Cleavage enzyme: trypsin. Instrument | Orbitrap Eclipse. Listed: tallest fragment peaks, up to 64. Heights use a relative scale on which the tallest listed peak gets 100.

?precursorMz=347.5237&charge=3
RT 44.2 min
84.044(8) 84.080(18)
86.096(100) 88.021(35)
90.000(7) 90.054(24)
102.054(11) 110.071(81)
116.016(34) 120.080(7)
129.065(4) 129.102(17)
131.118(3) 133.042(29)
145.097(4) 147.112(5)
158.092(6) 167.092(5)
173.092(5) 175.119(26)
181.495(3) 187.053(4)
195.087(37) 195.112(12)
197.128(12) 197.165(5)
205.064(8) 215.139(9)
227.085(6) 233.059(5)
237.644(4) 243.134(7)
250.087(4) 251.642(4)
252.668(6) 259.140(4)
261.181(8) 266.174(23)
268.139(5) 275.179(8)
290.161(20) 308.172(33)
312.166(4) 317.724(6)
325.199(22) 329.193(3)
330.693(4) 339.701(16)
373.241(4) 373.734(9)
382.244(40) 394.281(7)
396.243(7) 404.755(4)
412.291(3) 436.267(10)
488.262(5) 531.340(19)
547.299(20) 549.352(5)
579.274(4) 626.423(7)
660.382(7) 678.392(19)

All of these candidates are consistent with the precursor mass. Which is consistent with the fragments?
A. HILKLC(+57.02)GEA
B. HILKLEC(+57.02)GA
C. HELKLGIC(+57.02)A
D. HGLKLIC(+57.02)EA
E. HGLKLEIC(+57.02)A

Answer: E, HGLKLEIC(+57.02)A.

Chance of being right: 0.99
Fragment assignments:
84.04 imm E-H2O
84.08 imm K-NH3
86.10 imm L/I
90.05 y1
102.05 imm E
110.07 imm H
133.04 imm C(cam)
167.09 a2
195.09 b2
215.14 internal LE-CO
243.13 internal LE
250.09 y2
266.17 b5-H2O 2+
275.18 b5 2+
290.16 b3-H2O
308.17 b3
330.69 b6-H2O 2+
339.70 b6 2+
396.24 b7 2+
412.29 internal GLKL
436.27 b4
531.34 b5-H2O
549.35 b5
660.38 b6-H2O
678.39 b6